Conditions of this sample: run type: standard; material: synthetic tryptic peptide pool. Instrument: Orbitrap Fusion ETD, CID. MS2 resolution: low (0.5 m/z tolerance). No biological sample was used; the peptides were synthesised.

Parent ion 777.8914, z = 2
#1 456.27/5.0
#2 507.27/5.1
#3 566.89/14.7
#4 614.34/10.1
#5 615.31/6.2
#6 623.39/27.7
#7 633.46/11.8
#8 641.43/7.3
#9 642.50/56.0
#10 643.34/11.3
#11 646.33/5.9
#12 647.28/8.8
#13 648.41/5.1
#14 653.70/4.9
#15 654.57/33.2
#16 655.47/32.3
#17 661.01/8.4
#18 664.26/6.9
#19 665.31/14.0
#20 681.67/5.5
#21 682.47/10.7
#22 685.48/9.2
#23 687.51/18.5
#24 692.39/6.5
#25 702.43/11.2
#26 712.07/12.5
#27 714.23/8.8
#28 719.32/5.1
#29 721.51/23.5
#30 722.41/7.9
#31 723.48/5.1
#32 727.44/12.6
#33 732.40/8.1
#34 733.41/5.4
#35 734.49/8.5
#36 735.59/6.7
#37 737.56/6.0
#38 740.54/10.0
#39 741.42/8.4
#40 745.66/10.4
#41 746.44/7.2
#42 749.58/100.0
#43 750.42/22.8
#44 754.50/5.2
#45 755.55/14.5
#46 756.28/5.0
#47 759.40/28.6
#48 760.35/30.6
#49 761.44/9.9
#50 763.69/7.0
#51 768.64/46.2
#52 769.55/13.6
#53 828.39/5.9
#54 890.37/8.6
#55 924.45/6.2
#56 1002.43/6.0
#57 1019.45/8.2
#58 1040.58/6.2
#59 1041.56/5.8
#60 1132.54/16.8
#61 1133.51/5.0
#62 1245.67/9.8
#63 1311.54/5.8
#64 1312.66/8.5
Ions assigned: y5 at 665.31; y6 at 828.39; y8 at 1040.58; b7 at 614.34; b8 at 727.44; b9 at 890.37; b10 at 1019.45; b11 at 1132.54; b12 at 1245.67; y5-H2O at 647.28; y7-NH3 at 924.45; precursor-H2O++ at 768.64; b11 iso1 at 1133.51
Top hit: APSSGDVLYELLQY, confident, 99%
Modifications: none
Error: +4.4 ppm
Matched intensity: 18%
Bonds covered: 7 of 13
Measured neutral mass: 1553.768 Da
Termini: one end was not made by the enzyme
Residues the ladder does not order: A1-D6, Q13-Y14